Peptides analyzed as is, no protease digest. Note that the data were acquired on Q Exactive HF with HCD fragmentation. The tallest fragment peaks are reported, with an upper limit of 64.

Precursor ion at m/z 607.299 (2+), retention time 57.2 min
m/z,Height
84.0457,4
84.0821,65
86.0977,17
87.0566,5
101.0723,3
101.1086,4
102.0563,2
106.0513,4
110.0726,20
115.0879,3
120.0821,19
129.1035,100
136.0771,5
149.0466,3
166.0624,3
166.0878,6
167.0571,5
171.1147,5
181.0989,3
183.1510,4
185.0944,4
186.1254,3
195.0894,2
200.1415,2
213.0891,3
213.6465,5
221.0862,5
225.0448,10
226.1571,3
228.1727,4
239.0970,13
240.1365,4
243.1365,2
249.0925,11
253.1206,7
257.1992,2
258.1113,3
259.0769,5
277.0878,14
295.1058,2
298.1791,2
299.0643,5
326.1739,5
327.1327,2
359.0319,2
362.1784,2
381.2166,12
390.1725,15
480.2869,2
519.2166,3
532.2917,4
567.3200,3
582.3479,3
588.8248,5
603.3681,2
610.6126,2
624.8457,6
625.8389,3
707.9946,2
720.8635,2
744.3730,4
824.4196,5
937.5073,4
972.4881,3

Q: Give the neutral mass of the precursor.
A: Neutral mass: 1212.583 Da; formula: (m/z − 1.00728) × 2.

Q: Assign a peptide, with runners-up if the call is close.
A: {"M(+15.99)EIEQSVKSF": "high"}

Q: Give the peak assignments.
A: immonium K-NH3 = 84.0821; immonium F = 120.0821; immonium L/I = 86.0977; b3 = 390.1725; b2 = 277.0878; y3 = 381.2166; a2 = 249.0925; y2 = 253.1206; y1 = 166.0878; b3-CH4SO = 326.1739; y7 = 824.4196; b2-H2O = 259.0769; immonium E-H2O = 84.0457; y8 = 937.5073; immonium K = 101.1086; y5 = 567.3200; b4 = 519.2166; b2-CH4SO = 213.0891; immonium Q = 101.0723; y4 = 480.2869; a3 = 362.1784; immonium E = 102.0563